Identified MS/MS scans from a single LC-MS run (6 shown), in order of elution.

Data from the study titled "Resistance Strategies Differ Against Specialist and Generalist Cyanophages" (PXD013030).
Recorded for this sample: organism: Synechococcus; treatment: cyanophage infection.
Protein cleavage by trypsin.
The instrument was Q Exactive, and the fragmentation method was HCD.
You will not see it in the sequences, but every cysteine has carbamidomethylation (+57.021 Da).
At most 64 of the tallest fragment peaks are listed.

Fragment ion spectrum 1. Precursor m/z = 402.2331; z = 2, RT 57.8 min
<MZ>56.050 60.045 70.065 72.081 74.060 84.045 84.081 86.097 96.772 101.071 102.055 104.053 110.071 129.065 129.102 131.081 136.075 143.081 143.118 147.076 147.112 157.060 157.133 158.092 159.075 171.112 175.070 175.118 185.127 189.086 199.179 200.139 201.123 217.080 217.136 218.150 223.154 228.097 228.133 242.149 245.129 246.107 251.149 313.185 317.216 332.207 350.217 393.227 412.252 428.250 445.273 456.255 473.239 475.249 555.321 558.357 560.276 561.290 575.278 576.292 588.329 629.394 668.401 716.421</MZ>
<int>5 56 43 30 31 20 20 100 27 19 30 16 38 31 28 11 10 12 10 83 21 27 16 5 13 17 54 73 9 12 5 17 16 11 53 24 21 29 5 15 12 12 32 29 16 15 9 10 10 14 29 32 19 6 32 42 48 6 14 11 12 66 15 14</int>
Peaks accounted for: 147.112 y1 | 218.150 y2 | 317.216 y3 | 445.273 y4 | 558.357 y5 | 629.394 y6 | 716.421 y7 | 175.070 b2 | 246.107 b3 | 129.102 y1-H2O | 200.139 y2-H2O | 201.123 y2-NH3 | 428.250 y4-NH3 | 157.060 b2-H2O | 228.097 b3-H2O | 60.045 a1 | 147.076 a2 | 393.227 precursor-H2O^2 | 131.081 internal SA-CO | 143.118 internal VA-CO | 157.133 internal AI-CO | 159.075 internal SA | 171.112 internal VA | 185.127 internal AI | 228.133 internal QV | 242.149 internal IQ | 313.185 internal AIQ | 412.252 internal AIQV | 72.081 V immonium | 84.045 Q-NH3 immonium | 84.081 K-NH3 immonium | 86.097 L/I immonium | 101.071 Q immonium
Rank 1: SSAIQVAK
Chance of being right: 0.99
PTMs: none | Order not fixed by the main ion series: none

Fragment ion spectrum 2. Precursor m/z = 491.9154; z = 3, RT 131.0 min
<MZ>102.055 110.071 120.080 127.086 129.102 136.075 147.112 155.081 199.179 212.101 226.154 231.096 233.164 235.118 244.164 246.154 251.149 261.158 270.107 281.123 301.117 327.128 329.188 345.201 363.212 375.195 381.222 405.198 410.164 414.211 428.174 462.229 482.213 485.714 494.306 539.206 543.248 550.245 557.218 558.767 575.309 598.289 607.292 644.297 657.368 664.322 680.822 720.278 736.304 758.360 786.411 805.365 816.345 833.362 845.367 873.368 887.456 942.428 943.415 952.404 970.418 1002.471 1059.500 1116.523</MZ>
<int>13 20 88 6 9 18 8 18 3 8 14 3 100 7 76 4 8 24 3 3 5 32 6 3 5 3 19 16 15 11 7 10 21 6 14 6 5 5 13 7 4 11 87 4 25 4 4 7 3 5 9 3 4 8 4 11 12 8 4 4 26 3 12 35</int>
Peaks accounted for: 147.112 y1 | 244.164 y2 | 381.222 y3 | 494.306 y4 | 657.368 y5 | 329.188 y5^2 | 786.411 y6 | 887.456 y7 | 1059.500 y9 | 1116.523 y10 | 558.767 y10^2 | 607.292 y11^2 | 405.198 y11^3 | 680.822 y12^2 | 261.158 b2 | 664.322 b12^2 | 129.102 y1-H2O | 226.154 y2-H2O | 363.212 y3-H2O | 598.289 y11-H2O^2 | 233.164 a2 | 127.086 internal PG-CO | 155.081 internal PG | 212.101 internal PGG | 231.096 internal TE | 235.118 internal HP | 251.149 internal LH | 327.128 internal PGGD | 414.211 internal YLH | 428.174 internal PGGDT | 557.218 internal PGGDTE | 102.055 E immonium | 110.071 H immonium | 120.080 F immonium | 136.075 Y immonium
Rank 1: IFPGGDTEYLHPK
Chance of being right: 0.99
PTMs: none | Order not fixed by the main ion series: G5-D6

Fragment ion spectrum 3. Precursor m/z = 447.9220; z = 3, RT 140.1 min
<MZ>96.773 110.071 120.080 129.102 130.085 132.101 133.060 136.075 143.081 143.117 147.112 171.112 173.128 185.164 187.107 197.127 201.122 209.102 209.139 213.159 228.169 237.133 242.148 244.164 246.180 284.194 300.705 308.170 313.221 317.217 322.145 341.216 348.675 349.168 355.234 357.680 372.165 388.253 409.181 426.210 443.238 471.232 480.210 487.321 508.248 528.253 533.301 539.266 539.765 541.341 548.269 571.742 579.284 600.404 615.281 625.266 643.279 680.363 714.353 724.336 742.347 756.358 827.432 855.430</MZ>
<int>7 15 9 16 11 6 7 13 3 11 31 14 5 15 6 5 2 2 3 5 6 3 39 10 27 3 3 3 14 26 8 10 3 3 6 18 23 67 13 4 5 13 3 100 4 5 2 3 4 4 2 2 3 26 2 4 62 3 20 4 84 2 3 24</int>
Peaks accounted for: 147.112 y1 | 246.180 y2 | 317.217 y3 | 388.253 y4 | 487.321 y5 | 244.164 y5^2 | 600.404 y6 | 300.705 y6^2 | 372.165 b3 | 471.232 b4 | 528.253 b5 | 643.279 b6 | 322.145 b6^2 | 742.347 b7 | 855.430 b8 | 129.102 y1-H2O | 130.085 y1-NH3 | 228.169 y2-H2O | 625.266 b6-H2O | 724.336 b7-H2O | 443.238 a4 | 615.281 a6 | 714.353 a7 | 827.432 a8 | 143.081 internal AA | 143.117 internal VA-CO | 171.112 internal VA | 185.164 internal VI-CO | 209.102 internal AH | 209.139 internal HV-CO | 213.159 internal VI | 237.133 internal HV | 242.148 internal VAA | 284.194 internal IVA | 308.170 internal AHV | 341.216 internal VAAV | 355.234 internal IVAA | 409.181 internal HVGD | 110.071 H immonium | 136.075 Y immonium
Rank 1: YAHVGDVIVAAVK
Chance of being right: 0.99
PTMs: none | Order not fixed by the main ion series: Y1-H3

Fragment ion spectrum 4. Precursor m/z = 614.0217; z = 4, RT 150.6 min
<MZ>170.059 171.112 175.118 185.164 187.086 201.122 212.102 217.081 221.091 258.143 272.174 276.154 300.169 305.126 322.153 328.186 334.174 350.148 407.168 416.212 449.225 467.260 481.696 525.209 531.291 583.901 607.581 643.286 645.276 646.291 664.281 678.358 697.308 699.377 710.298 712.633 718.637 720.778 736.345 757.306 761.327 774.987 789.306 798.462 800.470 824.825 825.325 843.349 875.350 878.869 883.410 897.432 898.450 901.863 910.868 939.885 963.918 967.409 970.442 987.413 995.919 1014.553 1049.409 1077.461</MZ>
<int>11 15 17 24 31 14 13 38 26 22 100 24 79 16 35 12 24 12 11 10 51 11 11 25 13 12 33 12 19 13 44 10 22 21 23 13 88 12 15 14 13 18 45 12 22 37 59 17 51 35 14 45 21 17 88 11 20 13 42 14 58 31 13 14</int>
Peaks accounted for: 276.154 y2 | 710.298 y6 | 825.325 y7 | 481.696 y8^2 | 1049.409 y9 | 525.209 y9^2 | 720.778 y12^2 | 789.306 y13^2 | 824.825 y14^2 | 875.350 y15^2 | 583.901 y15^3 | 910.868 y16^2 | 607.581 y16^3 | 967.409 y17^2 | 645.276 y17^3 | 995.919 y18^2 | 664.281 y18^3 | 1077.461 y19^2 | 718.637 y19^3 | 300.169 b2 | 258.143 y2-H2O | 761.327 y7-CH4SO | 757.306 y13-CH4SO^2 | 843.349 y15-CH4SO^2 | 878.869 y16-CH4SO^2 | 901.863 y16-H2O^2 | 963.918 y18-CH4SO^2 | 987.413 y18-NH3^2 | 272.174 a2 | 171.112 internal GI | 217.081 internal ES | 221.091 internal YG | 322.153 internal WY-CO | 334.174 internal YGI | 350.148 internal WY | 407.168 internal WYG
Rank 1: IWYGIATAHDFESHDGM(ox)TEEK
Chance of being right: 0.99
PTMs: oxidation on M17 | Order not fixed by the main ion series: I1-W2, D10-E12, G16-E19, E20-K21

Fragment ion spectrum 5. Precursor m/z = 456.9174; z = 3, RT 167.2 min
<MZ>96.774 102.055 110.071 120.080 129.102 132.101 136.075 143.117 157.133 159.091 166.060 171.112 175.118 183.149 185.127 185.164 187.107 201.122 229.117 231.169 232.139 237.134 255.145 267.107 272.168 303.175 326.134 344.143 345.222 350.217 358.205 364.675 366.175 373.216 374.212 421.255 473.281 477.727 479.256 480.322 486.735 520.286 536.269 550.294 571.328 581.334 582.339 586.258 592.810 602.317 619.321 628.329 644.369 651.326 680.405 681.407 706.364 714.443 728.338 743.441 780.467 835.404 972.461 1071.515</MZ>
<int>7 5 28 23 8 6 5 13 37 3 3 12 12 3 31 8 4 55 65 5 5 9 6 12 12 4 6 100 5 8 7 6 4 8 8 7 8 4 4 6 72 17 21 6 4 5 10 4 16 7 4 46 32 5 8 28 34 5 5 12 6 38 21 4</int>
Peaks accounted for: 175.118 y1 | 272.168 y2 | 373.216 y3 | 520.286 y4 | 706.364 y5 | 835.404 y6 | 972.461 y7 | 486.735 y7^2 | 536.269 y8^2 | 592.810 y9^2 | 628.329 y10^2 | 185.127 b2 | 255.145 y2-NH3 | 477.727 y7-H2O^2 | 619.321 y10-H2O^2 | 157.133 a2 | 237.134 internal VH | 267.107 internal HE | 350.217 internal LVH | 366.175 internal VHE | 421.255 internal ALVH | 479.256 internal LVHE | 102.055 E immonium | 110.071 H immonium | 120.080 F immonium | 159.091 W immonium
Rank 1: IALVHEWFTPR
Chance of being right: 0.99
PTMs: none | Order not fixed by the main ion series: none

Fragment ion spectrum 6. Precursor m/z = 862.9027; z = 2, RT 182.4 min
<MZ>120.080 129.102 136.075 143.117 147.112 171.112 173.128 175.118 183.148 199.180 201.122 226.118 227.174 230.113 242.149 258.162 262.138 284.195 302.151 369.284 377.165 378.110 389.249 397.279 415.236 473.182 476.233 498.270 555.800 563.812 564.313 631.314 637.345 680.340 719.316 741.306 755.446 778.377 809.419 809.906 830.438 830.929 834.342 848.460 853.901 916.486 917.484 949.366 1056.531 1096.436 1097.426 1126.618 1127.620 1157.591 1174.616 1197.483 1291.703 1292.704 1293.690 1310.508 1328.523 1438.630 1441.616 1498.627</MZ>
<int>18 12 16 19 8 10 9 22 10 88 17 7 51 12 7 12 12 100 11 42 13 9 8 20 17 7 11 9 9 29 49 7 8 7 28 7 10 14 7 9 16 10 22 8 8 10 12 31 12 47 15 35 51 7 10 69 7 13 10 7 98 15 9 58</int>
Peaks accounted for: 147.112 y1 | 262.138 y2 | 377.165 y3 | 476.233 y4 | 719.316 y7 | 834.342 y8 | 949.366 y9 | 1096.436 y10 | 1197.483 y11 | 1328.523 y12 | 1441.616 y13 | 1498.627 y14 | 227.174 b2 | 284.195 b3 | 397.279 b4 | 129.102 y1-H2O | 1310.508 y12-H2O | 741.306 y14-NH3^2 | 199.180 a2 | 369.284 a4 | 853.901 precursor-H2O^2 | 143.117 internal IG-CO | 171.112 internal IG | 302.151 internal GIM | 415.236 internal IGIM | 120.080 F immonium
Rank 1: IIGIMTFDDGGEVDDK
Chance of being right: 0.99
PTMs: none | Order not fixed by the main ion series: G10-E12